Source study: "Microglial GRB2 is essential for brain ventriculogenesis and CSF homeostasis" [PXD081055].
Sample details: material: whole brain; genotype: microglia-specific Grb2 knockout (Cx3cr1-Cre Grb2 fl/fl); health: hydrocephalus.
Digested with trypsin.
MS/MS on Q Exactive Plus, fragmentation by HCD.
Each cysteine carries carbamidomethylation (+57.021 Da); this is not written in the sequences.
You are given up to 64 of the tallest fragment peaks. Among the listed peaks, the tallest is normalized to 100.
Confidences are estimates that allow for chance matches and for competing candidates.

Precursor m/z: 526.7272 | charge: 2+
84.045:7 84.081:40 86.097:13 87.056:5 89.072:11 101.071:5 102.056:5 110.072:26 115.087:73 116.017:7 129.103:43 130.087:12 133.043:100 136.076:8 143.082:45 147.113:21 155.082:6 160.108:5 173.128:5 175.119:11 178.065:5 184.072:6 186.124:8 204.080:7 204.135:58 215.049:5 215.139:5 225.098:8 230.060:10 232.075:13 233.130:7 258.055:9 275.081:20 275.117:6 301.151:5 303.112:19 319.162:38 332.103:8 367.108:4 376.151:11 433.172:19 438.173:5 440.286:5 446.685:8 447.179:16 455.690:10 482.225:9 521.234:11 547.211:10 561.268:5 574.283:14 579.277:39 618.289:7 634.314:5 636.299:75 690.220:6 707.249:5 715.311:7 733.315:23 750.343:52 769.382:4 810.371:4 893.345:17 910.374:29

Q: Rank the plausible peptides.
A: AACNGPYDGK (prob. 99%)

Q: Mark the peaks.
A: 84.081 -> Imm-K-NH3, 87.056 -> Imm-N, 115.087 -> a2, 129.103 -> y1-H2O, 130.087 -> y1-NH3, 133.043 -> Imm-C(cam), 136.076 -> Imm-Y, 143.082 -> b2, 147.113 -> y1, 155.082 -> internal GP, 186.124 -> y2-H2O, 204.080 -> internal AC-CO, 204.135 -> y2, 232.075 -> internal AC, 275.081 -> internal CN, 275.117 -> a3, 301.151 -> y3-H2O, 303.112 -> b3, 319.162 -> y3, 332.103 -> internal CNG, 376.151 -> internal PYD, 433.172 -> internal GPYD, 446.685 -> y8-H2O^2, 447.179 -> y8-NH3^2, 455.690 -> y8^2, 482.225 -> y4, 561.268 -> y5-H2O, 579.277 -> y5, 618.289 -> y6-H2O, 636.299 -> y6, 733.315 -> y7-NH3, 750.343 -> y7, 893.345 -> y8-NH3, 910.374 -> y8

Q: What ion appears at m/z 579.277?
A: Assignment for m/z 579.277: y5, i.e. the last 5 residues (PYDGK), charge 1+.

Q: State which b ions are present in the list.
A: b2 and b3.

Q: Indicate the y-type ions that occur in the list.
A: y1, y2, y3, y4, y5, y6, y7 and y8.